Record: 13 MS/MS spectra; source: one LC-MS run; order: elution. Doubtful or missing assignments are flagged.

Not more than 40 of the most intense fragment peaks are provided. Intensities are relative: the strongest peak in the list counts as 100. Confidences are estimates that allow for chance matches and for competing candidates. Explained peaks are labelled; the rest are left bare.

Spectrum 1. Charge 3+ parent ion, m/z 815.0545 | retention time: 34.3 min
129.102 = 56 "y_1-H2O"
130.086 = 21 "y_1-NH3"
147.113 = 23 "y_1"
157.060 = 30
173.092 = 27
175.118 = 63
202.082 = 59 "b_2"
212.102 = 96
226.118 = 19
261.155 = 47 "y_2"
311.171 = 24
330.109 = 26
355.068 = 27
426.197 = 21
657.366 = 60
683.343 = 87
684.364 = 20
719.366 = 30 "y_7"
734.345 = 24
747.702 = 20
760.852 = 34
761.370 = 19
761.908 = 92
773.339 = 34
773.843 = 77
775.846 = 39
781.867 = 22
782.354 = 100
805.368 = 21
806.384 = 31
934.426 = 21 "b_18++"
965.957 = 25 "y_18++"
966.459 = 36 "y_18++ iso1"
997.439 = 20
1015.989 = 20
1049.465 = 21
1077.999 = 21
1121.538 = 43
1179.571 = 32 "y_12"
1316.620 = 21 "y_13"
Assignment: SNPNVDEELKHSSAQSSGSNINK selected as M+1 (fairly high); alternatively SNPN[Deamidated]VDEELKHSSAQSSGSNINK (very low)
The 1 Da shift has two readings: isotope or deamidation.
Calculated mass: 2441.1419 Da
Bonds covered: 8 of 22
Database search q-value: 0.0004
Observed mass: 2442.142 Da (M+1 peak)
Stretches of unproven order: S1-N2, P3-V5, D6-K10, S12-S16, S17-G18, S19-I21

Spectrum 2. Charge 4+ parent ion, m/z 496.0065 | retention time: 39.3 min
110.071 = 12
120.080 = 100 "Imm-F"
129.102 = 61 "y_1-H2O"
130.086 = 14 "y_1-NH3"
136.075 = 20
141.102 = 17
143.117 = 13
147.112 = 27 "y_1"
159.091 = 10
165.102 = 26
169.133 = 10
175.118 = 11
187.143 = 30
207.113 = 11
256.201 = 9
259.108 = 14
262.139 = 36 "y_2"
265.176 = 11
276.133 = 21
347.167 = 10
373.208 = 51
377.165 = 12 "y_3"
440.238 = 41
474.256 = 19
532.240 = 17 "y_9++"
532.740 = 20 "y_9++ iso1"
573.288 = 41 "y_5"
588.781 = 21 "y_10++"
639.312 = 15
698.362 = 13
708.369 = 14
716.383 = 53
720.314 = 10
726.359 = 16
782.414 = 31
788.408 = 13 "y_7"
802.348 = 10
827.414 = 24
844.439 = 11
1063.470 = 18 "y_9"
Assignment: [Carbamidomethyl]-KKGVSFTIDC[Carbamidomethyl]SKPVDDK (medium); alternatively KK[Carbamidomethyl]GVSFTIDC[Carbamidomethyl]SKPVDDK (very low)
The doubt is over which residue is modified.
Observed mass: 1979.997 Da

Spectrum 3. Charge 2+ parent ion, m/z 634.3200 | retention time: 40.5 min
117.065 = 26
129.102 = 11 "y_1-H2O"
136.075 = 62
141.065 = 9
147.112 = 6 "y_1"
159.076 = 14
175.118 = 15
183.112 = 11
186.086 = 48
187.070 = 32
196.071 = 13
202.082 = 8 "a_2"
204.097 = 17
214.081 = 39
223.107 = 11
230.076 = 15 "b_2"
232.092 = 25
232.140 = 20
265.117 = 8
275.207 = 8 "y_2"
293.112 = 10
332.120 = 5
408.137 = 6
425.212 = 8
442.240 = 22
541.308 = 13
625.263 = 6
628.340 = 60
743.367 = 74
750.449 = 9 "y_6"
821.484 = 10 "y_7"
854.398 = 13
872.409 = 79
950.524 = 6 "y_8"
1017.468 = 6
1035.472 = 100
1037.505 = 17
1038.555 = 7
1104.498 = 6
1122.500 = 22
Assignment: NDSEASQFLKK selected as M+1 (fairly high)
Calculated mass: 1265.6252 Da
Bonds covered: 6 of 10
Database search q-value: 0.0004
Observed mass: 1266.625 Da (M+1 peak)
Stretches of unproven order: N1-D2, S6-L9

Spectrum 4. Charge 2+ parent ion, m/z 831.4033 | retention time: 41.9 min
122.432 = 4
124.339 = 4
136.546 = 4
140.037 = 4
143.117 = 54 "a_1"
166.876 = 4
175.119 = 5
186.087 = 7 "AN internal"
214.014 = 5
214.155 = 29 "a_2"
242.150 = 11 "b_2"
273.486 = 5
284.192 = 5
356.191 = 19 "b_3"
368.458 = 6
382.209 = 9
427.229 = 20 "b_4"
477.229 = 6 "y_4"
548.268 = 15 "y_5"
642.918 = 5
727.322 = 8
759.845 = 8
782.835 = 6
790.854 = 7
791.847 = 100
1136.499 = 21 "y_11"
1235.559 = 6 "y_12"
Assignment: [Carbamidomethyl]-LANAVSSGDLEAQDSK (low)
Observed mass: 1660.792 Da

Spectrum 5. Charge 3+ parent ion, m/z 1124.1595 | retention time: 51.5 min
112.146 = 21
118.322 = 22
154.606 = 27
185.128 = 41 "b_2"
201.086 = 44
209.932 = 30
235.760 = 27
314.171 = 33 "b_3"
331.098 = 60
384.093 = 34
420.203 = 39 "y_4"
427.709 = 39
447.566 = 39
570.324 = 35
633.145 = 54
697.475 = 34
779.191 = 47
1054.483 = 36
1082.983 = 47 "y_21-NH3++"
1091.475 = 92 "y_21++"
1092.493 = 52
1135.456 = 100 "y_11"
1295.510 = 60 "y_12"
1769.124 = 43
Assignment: LAEQGVDAENC[Carbamidomethyl]PPGQHSGLIC[Carbamidomethyl]PTC[Carbamidomethyl]EGGNSGEK selected as M+2 (low)
Observed mass: 3369.457 Da (M+2 peak)

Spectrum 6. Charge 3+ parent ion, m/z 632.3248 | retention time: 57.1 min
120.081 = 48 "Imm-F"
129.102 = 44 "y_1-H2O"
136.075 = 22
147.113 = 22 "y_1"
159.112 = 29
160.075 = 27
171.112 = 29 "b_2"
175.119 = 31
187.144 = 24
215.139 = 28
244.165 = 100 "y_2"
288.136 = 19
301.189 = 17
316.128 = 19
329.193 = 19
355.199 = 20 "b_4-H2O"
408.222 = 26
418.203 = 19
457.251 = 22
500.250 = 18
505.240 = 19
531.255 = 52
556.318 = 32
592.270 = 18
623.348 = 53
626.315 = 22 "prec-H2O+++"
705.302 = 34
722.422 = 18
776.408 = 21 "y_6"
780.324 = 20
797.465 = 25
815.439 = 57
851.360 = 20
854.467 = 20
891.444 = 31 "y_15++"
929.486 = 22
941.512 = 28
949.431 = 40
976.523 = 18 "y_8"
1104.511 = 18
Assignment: LGTTQSHH[Carbamidomethyl]SLWFAQPK (very low); alternatively LGTTQSH[Carbamidomethyl]HSLWFAQPK (very low)
The doubt is over which residue is modified.
Observed mass: 1893.953 Da

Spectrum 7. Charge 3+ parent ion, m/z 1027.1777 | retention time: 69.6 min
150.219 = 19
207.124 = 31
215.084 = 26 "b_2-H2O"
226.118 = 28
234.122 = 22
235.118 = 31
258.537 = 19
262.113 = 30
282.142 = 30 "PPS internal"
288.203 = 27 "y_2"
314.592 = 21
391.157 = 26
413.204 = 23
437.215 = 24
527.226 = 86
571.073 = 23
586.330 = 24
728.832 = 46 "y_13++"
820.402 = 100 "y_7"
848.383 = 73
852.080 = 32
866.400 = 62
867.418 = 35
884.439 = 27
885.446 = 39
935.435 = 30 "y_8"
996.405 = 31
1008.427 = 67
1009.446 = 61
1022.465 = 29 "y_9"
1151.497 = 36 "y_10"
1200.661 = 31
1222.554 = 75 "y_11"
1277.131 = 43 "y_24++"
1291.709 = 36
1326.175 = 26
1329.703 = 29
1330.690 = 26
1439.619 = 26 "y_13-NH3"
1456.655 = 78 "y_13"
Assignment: MTVPPPPSPQPSPPVLPHAESDQSTSELR selected as M+1 (fairly high)
Calculated mass: 3077.5128 Da
Bonds covered: 8 of 28
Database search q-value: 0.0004
Observed mass: 3078.511 Da (M+1 peak)
Stretches of unproven order: M1-P5, P6-L16, P17-H18, Q23-E27, L28-R29

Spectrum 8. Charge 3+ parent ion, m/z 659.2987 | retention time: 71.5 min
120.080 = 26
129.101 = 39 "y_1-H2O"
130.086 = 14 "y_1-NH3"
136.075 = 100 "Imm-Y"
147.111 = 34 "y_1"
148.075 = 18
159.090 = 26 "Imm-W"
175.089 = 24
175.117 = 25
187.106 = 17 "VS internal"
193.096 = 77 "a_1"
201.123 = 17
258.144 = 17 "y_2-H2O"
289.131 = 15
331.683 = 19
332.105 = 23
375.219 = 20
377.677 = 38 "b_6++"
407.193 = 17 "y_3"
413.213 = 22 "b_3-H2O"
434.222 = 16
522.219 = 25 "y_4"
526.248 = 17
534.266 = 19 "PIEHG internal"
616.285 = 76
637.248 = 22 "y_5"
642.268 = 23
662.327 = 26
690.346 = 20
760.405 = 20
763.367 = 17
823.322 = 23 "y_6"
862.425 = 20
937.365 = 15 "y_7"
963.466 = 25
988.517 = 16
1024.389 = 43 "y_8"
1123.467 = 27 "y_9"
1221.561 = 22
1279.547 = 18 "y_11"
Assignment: [Carbamidomethyl]-YPIEHGVVSNWDDMEK (medium)
Observed mass: 1974.874 Da

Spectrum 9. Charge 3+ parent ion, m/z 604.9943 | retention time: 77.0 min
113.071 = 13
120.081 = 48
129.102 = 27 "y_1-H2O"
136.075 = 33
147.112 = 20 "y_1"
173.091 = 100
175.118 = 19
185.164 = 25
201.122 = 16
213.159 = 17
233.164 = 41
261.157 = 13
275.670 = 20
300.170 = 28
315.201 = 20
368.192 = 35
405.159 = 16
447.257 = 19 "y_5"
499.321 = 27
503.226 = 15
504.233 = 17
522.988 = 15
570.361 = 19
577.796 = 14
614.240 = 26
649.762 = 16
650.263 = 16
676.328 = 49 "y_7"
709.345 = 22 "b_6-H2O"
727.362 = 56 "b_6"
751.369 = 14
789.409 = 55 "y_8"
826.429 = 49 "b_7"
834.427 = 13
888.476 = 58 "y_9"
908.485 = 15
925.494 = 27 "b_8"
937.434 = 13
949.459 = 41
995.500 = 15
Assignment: [Carbamidomethyl]-KDSPLEVVVLNDSGGVK (very low); alternatively KDSPLE[Carbamidomethyl]VVVLNDSGGVK (very low); alternatively KD[Carbamidomethyl]SPLEVVVLNDSGGVK (very low)
The doubt is over which residue is modified.
Observed mass: 1811.961 Da

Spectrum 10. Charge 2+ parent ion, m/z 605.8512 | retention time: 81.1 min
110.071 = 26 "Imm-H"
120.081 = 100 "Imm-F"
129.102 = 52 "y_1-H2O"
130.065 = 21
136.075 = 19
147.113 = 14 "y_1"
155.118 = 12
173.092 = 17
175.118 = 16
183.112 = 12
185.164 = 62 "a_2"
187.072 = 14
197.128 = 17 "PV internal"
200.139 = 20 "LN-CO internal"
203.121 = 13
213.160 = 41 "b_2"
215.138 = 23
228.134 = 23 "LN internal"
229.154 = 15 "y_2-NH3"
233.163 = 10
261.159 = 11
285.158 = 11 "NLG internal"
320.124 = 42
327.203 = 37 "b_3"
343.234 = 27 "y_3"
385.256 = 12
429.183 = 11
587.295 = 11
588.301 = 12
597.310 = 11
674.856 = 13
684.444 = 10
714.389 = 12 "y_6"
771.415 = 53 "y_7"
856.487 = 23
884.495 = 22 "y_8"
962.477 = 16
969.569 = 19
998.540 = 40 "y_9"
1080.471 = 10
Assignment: VLNLGFSHPVK (high)
Calculated mass: 1209.6870 Da
Error: +0.7 ppm
Bonds covered: 6 of 10
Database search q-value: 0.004
Observed mass: 1209.688 Da
Cleavage: one end was not made by the enzyme
Stretches of unproven order: V1-L2, F6-H8, P9-V10

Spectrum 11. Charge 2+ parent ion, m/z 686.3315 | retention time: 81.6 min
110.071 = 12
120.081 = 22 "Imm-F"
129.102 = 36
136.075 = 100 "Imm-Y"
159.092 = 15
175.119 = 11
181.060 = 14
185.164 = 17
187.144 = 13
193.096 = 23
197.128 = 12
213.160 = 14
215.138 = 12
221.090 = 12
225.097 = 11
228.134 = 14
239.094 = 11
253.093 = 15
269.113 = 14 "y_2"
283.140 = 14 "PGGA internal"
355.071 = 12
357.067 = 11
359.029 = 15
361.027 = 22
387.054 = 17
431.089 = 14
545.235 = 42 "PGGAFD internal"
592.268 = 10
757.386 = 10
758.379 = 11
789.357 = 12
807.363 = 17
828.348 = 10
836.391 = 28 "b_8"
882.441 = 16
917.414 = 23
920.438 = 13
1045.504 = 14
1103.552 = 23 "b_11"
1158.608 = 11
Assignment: KYPGGAFDPLGYS (low)
Observed mass: 1370.648 Da

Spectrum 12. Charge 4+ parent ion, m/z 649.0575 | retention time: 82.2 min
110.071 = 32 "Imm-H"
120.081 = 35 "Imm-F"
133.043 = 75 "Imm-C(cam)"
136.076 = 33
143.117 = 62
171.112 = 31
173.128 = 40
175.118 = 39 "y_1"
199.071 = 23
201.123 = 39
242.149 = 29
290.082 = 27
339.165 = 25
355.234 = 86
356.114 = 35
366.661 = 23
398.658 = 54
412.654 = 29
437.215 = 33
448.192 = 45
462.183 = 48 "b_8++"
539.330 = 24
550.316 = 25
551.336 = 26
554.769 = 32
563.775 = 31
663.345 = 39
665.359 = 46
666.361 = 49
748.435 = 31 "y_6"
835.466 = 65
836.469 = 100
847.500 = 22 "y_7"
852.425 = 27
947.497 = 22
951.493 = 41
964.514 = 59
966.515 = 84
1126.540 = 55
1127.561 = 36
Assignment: [Carbamidomethyl]-HGSAHTDC[Carbamidomethyl]IVTEDHEVAELFLR (very low); alternatively H[Carbamidomethyl]GSAHTDC[Carbamidomethyl]IVTEDHEVAELFLR (very low); alternatively HGSAH[Carbamidomethyl]TDC[Carbamidomethyl]IVTEDHEVAELFLR (very low)
The doubt is over which residue is modified.
Observed mass: 2592.201 Da

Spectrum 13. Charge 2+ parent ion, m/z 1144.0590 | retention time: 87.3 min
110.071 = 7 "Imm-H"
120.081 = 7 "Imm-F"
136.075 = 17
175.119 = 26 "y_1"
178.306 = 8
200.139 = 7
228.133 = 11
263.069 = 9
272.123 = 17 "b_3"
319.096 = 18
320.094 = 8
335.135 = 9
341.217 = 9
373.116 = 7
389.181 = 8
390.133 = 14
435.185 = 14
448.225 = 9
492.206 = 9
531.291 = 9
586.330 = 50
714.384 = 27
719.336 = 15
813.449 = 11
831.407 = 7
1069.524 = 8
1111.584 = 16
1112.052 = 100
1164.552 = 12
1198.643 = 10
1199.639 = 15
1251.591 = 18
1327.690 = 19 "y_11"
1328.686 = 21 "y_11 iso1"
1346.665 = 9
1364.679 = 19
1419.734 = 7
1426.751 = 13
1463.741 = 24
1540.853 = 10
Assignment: PSSHFTTTTPKTDLTSWHSR (very low); alternatively KAEKQ[Deamidated]AGVIQPGNYWYDYR (very low)
The evidence is split between these peptides.
Observed mass: 2286.103 Da

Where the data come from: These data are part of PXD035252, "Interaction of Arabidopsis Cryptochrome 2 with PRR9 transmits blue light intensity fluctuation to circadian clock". The specimen is from Arabidopsis thaliana. Two-week-old PRR9:PRR9-GFP seedlings, 5 h blue light; GFP-Trap immunoprecipitation, on-bead trypsin digestion; 20 cm EASY-Spray C18 nanoLC, 75 min gradient; Orbitrap Fusion Lumos DDA with HCD; Proteome Discoverer 2.4 with phosphorylation as variable modification. Sample details: genotype: PRR9:PRR9-GFP transgenic; material: seedlings; treatment: blue light 40 µmol m-2 s-1; time: 5 h blue light from ZT0 (ZT5); medium: MS medium with 3% sucrose; extract: GFP-Trap immunoprecipitation of PRR9-GFP, on-bead trypsin digest. The protease used was trypsin. The instrument was Orbitrap Fusion Lumos, and the fragmentation method was HCD.